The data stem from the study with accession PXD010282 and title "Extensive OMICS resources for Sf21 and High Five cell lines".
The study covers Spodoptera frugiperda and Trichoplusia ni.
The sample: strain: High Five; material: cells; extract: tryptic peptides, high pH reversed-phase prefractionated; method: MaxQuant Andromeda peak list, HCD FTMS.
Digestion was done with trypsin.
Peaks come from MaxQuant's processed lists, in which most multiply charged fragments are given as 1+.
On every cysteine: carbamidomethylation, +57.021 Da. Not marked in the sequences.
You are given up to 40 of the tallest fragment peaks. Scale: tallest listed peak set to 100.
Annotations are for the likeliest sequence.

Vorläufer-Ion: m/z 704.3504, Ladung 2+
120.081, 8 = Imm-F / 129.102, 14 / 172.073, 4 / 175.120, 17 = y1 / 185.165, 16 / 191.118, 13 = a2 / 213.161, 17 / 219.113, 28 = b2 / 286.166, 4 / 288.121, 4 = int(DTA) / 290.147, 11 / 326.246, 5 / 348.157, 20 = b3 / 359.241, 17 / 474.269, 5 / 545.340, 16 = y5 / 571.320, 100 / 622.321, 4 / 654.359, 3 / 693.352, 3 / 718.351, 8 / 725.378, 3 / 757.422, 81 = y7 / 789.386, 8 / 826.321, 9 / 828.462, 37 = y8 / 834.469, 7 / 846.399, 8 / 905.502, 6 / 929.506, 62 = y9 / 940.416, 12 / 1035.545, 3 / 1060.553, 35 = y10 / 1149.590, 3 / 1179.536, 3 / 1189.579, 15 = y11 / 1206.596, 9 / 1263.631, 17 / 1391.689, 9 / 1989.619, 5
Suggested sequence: FAEMTAPDTAVVR (high)
Modified residues: none
Mass error: -0.1 ppm
Backbone bonds with an ion: 7 of 12
Measured neutral mass: 1406.686 Da
Order not fixed by the main ion series: F1-A2, P7-D8, T9-V12